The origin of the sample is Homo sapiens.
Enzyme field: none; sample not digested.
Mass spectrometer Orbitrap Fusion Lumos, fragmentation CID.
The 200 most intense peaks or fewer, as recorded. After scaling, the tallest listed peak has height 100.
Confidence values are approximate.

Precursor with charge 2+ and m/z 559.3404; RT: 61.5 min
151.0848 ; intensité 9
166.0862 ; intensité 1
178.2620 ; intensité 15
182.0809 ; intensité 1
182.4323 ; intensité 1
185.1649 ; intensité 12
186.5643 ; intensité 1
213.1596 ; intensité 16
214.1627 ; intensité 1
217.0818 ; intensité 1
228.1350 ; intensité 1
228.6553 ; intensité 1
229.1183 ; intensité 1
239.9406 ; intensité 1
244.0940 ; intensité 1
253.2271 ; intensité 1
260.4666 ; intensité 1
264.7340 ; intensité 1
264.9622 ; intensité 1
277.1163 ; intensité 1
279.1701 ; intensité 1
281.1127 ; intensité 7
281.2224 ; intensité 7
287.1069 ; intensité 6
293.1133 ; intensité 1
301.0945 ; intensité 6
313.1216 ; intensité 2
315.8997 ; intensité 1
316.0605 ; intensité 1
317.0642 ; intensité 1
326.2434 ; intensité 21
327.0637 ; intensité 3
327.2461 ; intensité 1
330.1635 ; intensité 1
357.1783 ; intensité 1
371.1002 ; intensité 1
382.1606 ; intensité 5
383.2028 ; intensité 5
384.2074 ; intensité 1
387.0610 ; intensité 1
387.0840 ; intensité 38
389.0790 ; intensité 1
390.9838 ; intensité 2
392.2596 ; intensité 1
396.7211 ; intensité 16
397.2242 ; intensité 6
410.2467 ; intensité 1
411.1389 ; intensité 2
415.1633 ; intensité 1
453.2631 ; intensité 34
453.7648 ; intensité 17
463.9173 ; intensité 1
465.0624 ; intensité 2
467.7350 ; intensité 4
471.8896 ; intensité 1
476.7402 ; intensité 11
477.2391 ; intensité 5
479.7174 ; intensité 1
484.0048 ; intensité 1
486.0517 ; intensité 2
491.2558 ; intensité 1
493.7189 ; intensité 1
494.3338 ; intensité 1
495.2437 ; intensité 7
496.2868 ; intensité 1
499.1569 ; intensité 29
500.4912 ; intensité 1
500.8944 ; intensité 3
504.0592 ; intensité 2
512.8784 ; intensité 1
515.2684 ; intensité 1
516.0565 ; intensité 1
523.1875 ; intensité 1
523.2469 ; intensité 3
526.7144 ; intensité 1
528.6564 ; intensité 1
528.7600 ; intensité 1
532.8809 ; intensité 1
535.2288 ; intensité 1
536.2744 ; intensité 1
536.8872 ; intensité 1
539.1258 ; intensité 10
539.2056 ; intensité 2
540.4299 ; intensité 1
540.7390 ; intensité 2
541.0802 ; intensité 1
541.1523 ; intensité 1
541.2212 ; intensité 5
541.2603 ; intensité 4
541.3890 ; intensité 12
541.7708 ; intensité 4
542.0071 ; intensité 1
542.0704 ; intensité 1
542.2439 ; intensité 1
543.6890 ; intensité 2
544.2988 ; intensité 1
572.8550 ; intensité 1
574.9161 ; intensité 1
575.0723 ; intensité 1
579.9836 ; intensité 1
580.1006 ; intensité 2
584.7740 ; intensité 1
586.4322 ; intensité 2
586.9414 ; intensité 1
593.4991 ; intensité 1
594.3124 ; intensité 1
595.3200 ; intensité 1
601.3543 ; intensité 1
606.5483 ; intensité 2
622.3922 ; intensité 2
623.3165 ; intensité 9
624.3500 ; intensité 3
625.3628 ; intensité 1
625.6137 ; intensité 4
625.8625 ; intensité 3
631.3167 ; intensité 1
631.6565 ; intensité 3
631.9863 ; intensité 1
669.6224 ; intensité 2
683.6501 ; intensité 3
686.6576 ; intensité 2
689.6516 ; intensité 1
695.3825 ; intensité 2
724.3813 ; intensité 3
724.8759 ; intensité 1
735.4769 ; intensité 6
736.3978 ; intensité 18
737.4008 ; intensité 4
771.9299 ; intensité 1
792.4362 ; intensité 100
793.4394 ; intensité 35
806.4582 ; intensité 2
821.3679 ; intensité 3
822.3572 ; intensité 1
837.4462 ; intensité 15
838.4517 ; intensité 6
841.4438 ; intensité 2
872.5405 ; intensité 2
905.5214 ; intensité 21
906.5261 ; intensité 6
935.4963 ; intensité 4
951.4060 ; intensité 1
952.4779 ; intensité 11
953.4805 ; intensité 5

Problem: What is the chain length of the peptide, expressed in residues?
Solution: 11 amino acid residues.

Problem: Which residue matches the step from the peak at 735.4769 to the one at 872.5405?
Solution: A residue mass of 137.0589, that of histidine (H), matches the observed gap of 137.0636.

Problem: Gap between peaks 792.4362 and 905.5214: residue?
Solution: That is a gap of 113.0852, so it matches leucine or isoleucine (L/I) (residue mass 113.0841).

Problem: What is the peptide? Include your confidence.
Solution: IVLPAGALHQV
ID confidence: 99%

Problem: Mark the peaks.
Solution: y8+ (792.4362) | y8+ iso1 (793.4394) | y9++ (453.2631) | y9+ (905.5214) | b3+ (326.2434) | y9++ iso1 (453.7648) | y8++ (396.7211) | b2+ (213.1596) | a2+ (185.1649) | y8++ iso1 (397.2242) | b8+ (735.4769) | y9+ iso1 (906.5261) | y3+ (383.2028) | y6+ (624.3500) | b7+ (622.3922) | b9+ (872.5405) | y7+ (695.3825) | y4+ (496.2868) | b5+ (494.3338) | b3+ iso1 (327.2461) | y3+ iso1 (384.2074) | y2-NH3+ (229.1183) | y2-H2O+ (228.1350) | b2+ iso1 (214.1627)